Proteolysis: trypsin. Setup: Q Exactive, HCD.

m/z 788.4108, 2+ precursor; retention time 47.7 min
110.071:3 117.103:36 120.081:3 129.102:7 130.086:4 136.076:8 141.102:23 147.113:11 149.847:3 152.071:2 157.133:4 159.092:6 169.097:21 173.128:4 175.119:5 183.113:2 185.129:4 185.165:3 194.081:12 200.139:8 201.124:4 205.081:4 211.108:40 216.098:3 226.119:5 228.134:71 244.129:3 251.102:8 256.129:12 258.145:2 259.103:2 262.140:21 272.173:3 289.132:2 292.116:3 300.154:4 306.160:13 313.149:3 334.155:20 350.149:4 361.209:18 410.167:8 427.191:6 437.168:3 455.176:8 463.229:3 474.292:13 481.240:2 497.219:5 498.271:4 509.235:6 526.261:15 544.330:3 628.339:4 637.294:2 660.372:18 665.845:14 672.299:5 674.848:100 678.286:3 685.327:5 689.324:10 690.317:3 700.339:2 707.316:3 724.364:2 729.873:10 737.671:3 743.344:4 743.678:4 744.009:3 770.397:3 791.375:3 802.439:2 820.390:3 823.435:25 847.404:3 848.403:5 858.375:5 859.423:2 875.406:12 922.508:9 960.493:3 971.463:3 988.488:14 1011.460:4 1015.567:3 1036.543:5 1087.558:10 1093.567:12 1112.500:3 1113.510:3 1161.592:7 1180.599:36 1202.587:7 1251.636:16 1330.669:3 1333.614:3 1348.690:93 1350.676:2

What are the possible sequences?
VQPASGNVYWIVDK (99%)

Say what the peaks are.
129.102 y1-H2O | 130.086 y1-NH3 | 136.076 imm Y | 141.102 internal-PA-CO | 147.113 y1 | 159.092 imm W | 169.097 internal-PA | 200.139 a2 | 211.108 b2-NH3 | 216.098 internal-ASG | 226.119 internal-QP | 228.134 b2 | 244.129 y2-H2O | 256.129 internal-PAS | 259.103 internal-SGN | 262.140 y2 | 313.149 internal-PASG | 350.149 internal-YW | 361.209 y3 | 427.191 internal-PASGN | 474.292 y4 | 526.261 internal-PASGNV | 637.294 b7-NH3 | 660.372 y5 | 665.845 y12-H2O²⁺ | 674.848 y12²⁺ | 729.873 y13-H2O²⁺ | 823.435 y6 | 922.508 y7 | 1036.543 y8 | 1093.567 y9 | 1180.599 y10 | 1251.636 y11 | 1330.669 y12-H2O | 1348.690 y12
Probable second peptide in the scan: ALDYTYYPYSYR (2+, m/z 787.86): 175.119 y1 | 185.129 b2 | 300.154 b3 | 685.327 y5 | 1011.460 y7 | 1112.500 y8